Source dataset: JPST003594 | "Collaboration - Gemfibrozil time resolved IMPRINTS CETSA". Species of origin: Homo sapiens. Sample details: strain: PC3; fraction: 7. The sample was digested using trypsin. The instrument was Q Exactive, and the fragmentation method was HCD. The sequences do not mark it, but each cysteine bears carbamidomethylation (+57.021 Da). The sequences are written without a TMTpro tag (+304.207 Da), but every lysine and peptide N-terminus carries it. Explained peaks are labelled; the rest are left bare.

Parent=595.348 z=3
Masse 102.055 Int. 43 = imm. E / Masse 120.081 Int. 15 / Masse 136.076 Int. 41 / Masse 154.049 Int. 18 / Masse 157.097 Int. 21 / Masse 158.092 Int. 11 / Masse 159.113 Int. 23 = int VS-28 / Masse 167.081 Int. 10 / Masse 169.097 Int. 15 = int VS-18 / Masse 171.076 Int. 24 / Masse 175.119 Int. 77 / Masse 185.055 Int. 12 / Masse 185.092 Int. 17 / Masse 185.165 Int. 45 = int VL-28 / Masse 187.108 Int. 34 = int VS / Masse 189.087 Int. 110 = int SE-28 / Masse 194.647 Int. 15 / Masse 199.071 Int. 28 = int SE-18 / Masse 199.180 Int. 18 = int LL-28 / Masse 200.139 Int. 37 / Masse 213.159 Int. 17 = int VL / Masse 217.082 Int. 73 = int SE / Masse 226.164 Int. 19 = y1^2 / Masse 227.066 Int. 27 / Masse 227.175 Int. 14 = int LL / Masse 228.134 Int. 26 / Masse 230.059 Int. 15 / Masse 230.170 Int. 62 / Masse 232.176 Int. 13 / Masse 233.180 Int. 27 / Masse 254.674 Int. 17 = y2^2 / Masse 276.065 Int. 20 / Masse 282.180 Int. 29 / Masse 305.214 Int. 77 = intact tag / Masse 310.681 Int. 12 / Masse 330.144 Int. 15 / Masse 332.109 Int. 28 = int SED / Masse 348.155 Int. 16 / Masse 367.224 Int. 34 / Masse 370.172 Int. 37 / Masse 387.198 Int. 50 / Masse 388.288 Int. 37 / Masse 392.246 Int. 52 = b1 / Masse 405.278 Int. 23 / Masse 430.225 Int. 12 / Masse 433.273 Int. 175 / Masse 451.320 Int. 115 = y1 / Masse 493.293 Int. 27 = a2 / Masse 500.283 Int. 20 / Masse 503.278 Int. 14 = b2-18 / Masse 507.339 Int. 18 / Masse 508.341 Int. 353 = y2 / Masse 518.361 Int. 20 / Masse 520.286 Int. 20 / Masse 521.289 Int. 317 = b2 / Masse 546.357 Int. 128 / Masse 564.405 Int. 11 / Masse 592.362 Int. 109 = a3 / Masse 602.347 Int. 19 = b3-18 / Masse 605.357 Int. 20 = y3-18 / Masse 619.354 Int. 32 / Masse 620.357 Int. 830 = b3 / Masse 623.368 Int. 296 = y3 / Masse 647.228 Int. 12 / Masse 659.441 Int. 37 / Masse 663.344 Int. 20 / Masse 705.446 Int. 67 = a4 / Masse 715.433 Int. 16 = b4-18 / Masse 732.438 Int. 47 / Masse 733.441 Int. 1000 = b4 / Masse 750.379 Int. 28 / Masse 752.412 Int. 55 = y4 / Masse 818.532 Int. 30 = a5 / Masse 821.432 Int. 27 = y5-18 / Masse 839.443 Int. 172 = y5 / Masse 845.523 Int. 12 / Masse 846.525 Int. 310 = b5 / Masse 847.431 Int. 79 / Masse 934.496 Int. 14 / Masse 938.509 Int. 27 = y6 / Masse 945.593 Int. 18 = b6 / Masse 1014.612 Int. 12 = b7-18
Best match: SEVLLVSEDGK
Probability correct: 99%
Chemical formula: C66[13C]14H136N14[15N]4O26
Calculated mass: 1783.0224 Da
Share of listed intensity explained: 76%
Cleavages seen: 10 of 10
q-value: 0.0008
Organism: Homo sapiens
Observed mass: 1783.022 Da
Probably co-isolated: QLICDPSYIPDR [z=3] - y1 = 175.119, y3 = 387.198, y4 = 500.283, b2 = 546.357, b3 = 659.441, y5 = 663.344, y6 = 750.379, y7 = 847.431, b5 = 934.496